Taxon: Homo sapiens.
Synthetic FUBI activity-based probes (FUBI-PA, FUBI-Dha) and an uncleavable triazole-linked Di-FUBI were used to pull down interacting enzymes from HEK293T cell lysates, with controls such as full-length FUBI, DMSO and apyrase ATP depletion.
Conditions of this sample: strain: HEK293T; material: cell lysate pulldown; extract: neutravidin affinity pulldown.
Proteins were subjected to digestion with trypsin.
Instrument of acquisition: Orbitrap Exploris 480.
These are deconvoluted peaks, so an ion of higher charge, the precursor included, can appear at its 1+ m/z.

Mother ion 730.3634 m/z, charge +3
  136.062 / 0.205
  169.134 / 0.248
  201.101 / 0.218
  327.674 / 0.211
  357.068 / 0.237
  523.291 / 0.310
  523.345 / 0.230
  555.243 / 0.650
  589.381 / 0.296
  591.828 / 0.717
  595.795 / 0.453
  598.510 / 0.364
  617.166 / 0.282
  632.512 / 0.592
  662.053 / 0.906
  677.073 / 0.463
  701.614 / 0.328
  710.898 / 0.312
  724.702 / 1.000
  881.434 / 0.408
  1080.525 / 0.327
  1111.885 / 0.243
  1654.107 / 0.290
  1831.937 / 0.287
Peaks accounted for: nothing assigned
Plausible peptides: no confident match
Precursor neutral mass: 2188.068 Da